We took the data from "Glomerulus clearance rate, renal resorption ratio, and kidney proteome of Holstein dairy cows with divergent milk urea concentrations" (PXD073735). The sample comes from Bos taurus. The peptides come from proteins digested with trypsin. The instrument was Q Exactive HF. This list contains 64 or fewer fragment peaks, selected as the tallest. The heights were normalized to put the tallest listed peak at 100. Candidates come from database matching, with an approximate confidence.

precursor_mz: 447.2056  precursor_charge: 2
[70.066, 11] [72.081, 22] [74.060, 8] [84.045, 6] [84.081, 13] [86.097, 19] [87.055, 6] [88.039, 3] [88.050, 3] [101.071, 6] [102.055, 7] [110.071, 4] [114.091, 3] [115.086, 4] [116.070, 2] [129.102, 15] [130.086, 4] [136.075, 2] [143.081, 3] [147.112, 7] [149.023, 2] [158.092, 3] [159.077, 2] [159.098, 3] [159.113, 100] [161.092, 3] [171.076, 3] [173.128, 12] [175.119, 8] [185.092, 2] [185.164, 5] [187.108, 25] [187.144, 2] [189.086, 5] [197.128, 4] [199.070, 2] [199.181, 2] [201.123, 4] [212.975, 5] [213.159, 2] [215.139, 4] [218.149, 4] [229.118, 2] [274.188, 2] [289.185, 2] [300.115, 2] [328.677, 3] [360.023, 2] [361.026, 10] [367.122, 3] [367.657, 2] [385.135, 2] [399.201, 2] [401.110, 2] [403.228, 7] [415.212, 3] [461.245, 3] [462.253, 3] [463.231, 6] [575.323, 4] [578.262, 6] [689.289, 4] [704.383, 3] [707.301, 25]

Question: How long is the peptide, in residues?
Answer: The peptide has 8 residues.

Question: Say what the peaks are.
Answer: imm(V) 72.081; imm(E-H2O) 84.045; imm(K-NH3) 84.081; imm(D) 88.039; imm(E) 102.055; AA-CO internal 115.086; y1-H2O+ 129.102; y1-NH3+ 130.086; AA internal 143.081; y1+ 147.112; a2+ 159.113; b2+ 187.108; y2-NH3+ 201.123; y2+ 218.149; VE internal 229.118; y3+ 289.185; y4+ 463.231; y5+ 578.262; y6-H2O+ 689.289; y6+ 707.301

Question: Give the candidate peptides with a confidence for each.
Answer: SVEDC[Propionamide]AAK, confident

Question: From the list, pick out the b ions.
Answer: b2.

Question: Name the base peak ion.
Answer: Identity of m/z 159.113: a2+ - the first 2 residues (SV), charge 1+, minus CO.

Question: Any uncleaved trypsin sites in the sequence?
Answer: No.

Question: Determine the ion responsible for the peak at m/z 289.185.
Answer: The peak at m/z 289.185 comes from y3+, that is, the last 3 residues (AAK), charge 1+.